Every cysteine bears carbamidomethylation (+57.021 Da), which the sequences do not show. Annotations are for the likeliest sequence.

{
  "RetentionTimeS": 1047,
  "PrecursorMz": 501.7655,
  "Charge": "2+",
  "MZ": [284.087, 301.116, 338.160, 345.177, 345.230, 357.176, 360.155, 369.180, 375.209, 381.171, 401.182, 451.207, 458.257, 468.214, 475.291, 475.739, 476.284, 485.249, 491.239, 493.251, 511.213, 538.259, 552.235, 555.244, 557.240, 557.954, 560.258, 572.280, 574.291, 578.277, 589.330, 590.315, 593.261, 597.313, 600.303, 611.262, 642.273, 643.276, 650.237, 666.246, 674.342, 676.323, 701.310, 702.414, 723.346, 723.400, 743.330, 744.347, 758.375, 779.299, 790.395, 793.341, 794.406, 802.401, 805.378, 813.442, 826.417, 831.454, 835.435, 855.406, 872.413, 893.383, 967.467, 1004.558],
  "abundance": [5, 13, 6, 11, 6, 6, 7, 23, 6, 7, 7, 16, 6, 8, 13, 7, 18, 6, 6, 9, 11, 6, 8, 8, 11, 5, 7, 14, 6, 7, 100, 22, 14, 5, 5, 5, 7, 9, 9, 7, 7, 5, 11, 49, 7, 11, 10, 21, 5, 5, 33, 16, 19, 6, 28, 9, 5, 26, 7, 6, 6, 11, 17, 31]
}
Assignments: b3-NH3 at 284.09, b3 at 301.12, y3-NH3 at 345.18, NEI internal at 357.18, y4-NH3 at 458.26, y4 at 475.29, parent-NH3++ at 493.25, b5-NH3 at 511.21, y5 at 589.33, y6 at 702.41, y7-H2O at 813.44, y7 at 831.45
Proposed sequence: GNEINLSQK, 0.98
Precursor error: +2.3 ppm | Share of listed intensity explained: 32% | Backbone bonds with an ion: 4 of 8 | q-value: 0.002 | Protein match: Molecular chaperone HSP90 family-like protein (Fjoh_2572, A5FGS4) | Location: 570-578 | Species: Flavobacterium johnsoniae | Precursor neutral mass: 1001.516 Da | Residues the ladder does not order: G1-N2, L6-K9

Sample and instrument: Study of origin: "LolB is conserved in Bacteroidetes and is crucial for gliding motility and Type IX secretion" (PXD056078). The sample is from Flavobacterium johnsoniae. The peptides come from proteins digested with trypsin. Data were collected on timsTOF Pro.